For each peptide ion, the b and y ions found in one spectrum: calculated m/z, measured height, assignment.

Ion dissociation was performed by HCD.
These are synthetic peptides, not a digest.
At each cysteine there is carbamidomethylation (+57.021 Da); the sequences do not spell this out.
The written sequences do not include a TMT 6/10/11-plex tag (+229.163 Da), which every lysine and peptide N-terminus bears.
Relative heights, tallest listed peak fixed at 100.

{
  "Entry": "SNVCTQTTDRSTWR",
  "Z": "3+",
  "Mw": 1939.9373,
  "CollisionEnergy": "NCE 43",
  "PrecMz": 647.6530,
  "data": [[175.119, 100, "y1"], [317.202, 17, "b1"], [353.193, 32, "y5++"], [361.198, 11, "y2"], [410.707, 5, "y6++"], [431.245, 96, "b2"], [462.246, 10, "y3"], [530.314, 60, "b3"], [549.278, 28, "y4"], [626.307, 8, "y10++"], [690.344, 29, "b4"], [705.379, 6, "y5"], [706.323, 9, "y11++"], [755.857, 4, "y12++"], [791.392, 11, "b5"], [812.878, 5, "y13++"], [883.920, 5, "b13++"], [919.451, 8, "b6"]]
}

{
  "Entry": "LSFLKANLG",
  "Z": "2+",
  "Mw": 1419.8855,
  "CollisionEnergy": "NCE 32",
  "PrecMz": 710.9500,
  "data": [[343.254, 33, "b1"], [430.286, 19, "b2"], [524.352, 34, "b5++"], [559.871, 27, "b6++"], [577.355, 18, "b3"], [616.892, 100, "b7++"], [673.434, 63, "b8++"], [690.439, 17, "b4"], [731.461, 24, "y5"], [844.545, 23, "y6"], [991.614, 24, "y7"], [1078.646, 67, "y8"]]
}

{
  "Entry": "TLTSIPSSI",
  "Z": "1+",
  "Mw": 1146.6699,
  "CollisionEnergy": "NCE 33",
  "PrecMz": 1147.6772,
  "data": [[331.218, 12, "b1"], [403.219, 9, "y4"], [444.302, 15, "b2"], [516.303, 1, "y5"], [545.350, 25, "b3"], [632.382, 100, "b4"], [745.466, 60, "b5"], [929.551, 2, "b7"], [1016.583, 2, "b8"]]
}

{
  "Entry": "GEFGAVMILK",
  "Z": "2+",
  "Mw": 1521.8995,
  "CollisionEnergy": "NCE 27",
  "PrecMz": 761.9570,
  "data": [[287.192, 11, "b1"], [376.276, 100, "y1"], [416.234, 58, "b2"], [489.360, 63, "y2"], [563.303, 31, "b3"], [602.444, 32, "y3"], [620.324, 15, "b4"], [691.361, 44, "b5"], [733.484, 69, "y4"], [790.430, 54, "b6"], [832.553, 24, "y5"], [903.590, 12, "y6"], [921.470, 35, "b7"], [960.611, 33, "y7"], [1034.554, 35, "b8"], [1107.680, 26, "y8"], [1147.638, 27, "b9"]]
}